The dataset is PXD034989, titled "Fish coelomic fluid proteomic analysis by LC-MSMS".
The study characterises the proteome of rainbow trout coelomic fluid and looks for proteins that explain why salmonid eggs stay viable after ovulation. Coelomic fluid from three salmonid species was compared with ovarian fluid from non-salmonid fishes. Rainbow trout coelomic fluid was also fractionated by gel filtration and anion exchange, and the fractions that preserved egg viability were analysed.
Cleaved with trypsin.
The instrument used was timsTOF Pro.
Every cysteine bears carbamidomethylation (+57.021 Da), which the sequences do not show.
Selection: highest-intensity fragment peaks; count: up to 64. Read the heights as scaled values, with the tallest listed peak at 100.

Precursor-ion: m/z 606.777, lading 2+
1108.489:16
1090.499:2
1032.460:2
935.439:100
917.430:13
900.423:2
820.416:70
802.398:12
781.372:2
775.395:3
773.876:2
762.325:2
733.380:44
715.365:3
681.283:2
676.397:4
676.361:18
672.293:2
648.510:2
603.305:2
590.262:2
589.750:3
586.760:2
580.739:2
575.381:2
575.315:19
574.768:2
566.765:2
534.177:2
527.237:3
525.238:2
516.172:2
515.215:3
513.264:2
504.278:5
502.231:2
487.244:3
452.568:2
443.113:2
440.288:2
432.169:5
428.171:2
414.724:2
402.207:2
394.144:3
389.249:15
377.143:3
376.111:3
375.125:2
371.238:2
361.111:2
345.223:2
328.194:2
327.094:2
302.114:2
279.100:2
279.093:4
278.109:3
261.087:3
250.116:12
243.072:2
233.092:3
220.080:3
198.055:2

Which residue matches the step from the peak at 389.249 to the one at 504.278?
Subtraction gives 115.029, which matches the residue mass of aspartate (D) (115.027).

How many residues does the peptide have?
It contains 11 residues.

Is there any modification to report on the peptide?
No, none to report.

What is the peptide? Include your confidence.
1. NYDSGTADTIR - high, 99%

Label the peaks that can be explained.
y3: 389.249
y4: 504.278
y5: 575.315
y6: 676.361
y7: 733.380
y8: 820.416
y9: 935.439
b2: 278.109
y3-H2O: 371.238
y4-NH3: 487.244
y7-H2O: 715.365
y8-H2O: 802.398
y9-H2O: 917.430
b2-NH3: 261.087
b3-H2O: 375.125
b3-NH3: 376.111
a2: 250.116